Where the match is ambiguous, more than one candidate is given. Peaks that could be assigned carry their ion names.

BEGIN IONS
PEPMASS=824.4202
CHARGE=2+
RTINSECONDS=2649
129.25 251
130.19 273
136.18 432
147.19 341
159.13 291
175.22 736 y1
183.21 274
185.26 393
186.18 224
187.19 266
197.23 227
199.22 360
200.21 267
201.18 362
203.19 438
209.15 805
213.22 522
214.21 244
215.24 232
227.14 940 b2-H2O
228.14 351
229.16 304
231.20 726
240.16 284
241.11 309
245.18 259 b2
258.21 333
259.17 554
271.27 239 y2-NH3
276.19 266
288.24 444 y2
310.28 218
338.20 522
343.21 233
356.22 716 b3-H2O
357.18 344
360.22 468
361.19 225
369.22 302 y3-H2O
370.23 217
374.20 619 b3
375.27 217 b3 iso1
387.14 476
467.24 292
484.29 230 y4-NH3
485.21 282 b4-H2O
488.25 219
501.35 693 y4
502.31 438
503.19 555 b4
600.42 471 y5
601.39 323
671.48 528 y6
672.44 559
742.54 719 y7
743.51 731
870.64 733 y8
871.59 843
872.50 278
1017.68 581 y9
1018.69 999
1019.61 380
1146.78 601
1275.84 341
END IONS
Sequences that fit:
1. [+42.0106]-TTEEQFQAAVNVIR 99%
Modifications: acetylation on the N-terminus
Formula: C71H114N20O25
Monoisotopic mass: 1646.8264 Da
Error: -0.3 ppm
Intensity explained: 34%
Cleavages seen: 11 of 13
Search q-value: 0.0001
Source protein: Acyl-CoA-binding domain-containing protein 4 isoform X1 (726922, A0A7M7GS98)
Precursor neutral mass: 1646.826 Da

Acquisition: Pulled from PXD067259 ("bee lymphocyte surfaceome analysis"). The sample was obtained from Apis mellifera. Sample details: material: hemocytes; extract: cell-surface tryptic shaving peptides. Cleavage enzyme: trypsin. Recorded with HCD fragmentation (instrument: Orbitrap Exploris 240). Low-resolution MS/MS; allow 0.5 m/z on fragment masses.